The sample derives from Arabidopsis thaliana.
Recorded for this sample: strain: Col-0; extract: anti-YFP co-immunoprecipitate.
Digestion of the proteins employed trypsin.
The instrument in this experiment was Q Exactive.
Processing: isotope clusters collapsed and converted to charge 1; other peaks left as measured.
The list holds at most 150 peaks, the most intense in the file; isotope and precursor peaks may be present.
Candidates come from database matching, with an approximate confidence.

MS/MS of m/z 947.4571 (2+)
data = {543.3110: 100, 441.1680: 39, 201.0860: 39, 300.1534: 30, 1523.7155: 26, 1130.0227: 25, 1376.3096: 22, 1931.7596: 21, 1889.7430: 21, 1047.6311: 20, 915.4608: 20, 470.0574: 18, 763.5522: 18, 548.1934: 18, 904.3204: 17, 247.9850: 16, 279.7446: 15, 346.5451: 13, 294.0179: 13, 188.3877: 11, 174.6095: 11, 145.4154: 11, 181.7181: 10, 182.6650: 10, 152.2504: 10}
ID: AEVASSGASSFDELPDALK - 0.60
Peak annotations: 543.3110 = y5, 1523.7155 = y15, 201.0860 = b2, 300.1534 = b3